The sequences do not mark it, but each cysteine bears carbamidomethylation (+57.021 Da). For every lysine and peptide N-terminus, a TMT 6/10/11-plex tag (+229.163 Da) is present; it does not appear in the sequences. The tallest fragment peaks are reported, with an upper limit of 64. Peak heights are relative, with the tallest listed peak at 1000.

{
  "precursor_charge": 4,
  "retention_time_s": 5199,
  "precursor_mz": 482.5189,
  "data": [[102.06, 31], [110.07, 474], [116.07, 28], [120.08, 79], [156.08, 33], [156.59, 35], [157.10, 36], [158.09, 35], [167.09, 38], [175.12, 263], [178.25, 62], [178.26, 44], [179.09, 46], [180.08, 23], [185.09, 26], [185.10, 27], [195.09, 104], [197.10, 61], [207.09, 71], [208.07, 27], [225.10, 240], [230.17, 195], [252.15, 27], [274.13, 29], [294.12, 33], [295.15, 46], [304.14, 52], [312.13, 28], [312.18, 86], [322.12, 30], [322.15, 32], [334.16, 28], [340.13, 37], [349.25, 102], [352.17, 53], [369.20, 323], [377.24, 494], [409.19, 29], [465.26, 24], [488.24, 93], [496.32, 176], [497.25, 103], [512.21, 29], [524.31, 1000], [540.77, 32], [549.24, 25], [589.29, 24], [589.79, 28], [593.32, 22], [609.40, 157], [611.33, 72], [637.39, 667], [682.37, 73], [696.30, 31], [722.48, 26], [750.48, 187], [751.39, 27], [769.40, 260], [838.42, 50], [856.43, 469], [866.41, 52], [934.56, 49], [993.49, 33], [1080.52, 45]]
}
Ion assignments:
175.12	y1 +R
312.18	y2 +H
156.59	y2 2+
369.20	y3 +G
185.10	y3 2+
611.33	y5 +EI
682.37	y6 +A
769.40	y7 +S
856.43	y8 +S
993.49	y9 +H
497.25	y9 2+
1080.52	y10 +S
540.77	y10 2+
589.29	y11 2+ +P
377.24	b1 +F
524.31	b2 +F
637.39	b3 +L
750.48	b4 +I
934.56	b6 +PS
158.09	y1-NH3
295.15	y2-NH3
352.17	y3-NH3
465.26	y4-NH3
593.32	y5-H2O
751.39	y7-H2O
838.42	y8-H2O
488.24	y9-H2O 2+
349.25	a1
496.32	a2
609.40	a3
722.48	a4
157.10	internal PS-CO
167.09	internal GH-CO
185.09	internal PS
195.09	internal GH
197.10	internal SH-CO
207.09	internal SH-H2O
225.10	internal SH
294.12	internal SHS-H2O
304.14	internal PSH-H2O
312.13	internal SHS
322.15	internal PSH
409.19	internal PSHS
102.06	imm E
110.07	imm H
120.08	imm F
230.17	intact tag
589.79	y11 2+ 13C
Top candidate: FFLIPSHSSAEIGHR
Confidence: high
Mods: only the fixed ones
Formula: C86[13C]4H136N23[15N]O23
Theoretical neutral mass: 1926.0315 Da
Precursor mass error: +7.8 ppm
From protein: Nicotinate-nucleotide--dimethylbenzimidazole phosphoribosyltransferase (cobT, B8G2F3)
Taxon: Desulfitobacterium hafniense
Observed mass: 1926.046 Da

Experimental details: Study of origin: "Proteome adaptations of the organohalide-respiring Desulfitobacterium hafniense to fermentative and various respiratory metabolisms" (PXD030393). In terms of species, the sample is from Desulfitobacterium hafniense DCB-2. Conditions of this sample: strain: DCB-2; material: cells; extract: OFF-Gel peptide fraction; fraction: 10. Cleaved with trypsin. Fragmentation was carried out by HCD, with Orbitrap Fusion Lumos as the instrument.